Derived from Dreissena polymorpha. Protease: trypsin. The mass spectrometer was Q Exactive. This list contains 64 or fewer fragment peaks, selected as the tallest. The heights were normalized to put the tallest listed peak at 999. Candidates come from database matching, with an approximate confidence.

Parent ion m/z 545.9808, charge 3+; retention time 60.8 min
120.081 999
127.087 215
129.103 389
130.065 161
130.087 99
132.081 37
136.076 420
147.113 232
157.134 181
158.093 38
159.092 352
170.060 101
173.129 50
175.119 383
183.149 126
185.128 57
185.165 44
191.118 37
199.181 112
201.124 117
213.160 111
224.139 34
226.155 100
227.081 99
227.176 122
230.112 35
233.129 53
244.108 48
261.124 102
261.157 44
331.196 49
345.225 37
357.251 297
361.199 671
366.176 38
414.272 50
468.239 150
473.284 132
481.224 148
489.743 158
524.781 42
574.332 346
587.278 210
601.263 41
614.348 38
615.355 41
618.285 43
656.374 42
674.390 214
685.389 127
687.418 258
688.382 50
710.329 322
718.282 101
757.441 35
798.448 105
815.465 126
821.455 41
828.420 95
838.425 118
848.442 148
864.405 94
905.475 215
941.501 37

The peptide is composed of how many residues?
It has 14 residues.

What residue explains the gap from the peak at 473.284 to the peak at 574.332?
The distance between the peaks is 101.048, which fits the residue mass of threonine (T), 101.048.

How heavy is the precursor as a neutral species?
Applying (m/z − 1.00728) × 3 yields 1634.921 Da.

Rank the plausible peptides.
KTLAPYFQLTQAVR (prob. 99%)

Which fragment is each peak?
175.12 y1 | 345.23 y3 | 473.28 y4 | 574.33 y5 | 687.42 y6 | 414.27 b4 | 674.39 b6 | 821.46 b7 | 158.09 y1-17 | 798.45 y7-17 | 656.37 b6-18 | 120.08 F immonium | 136.08 Y immonium

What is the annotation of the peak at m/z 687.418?
Assignment for m/z 687.418: y6, i.e. the last 6 residues (LTQAVR), charge 1+.

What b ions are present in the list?
b4, b6 and b7.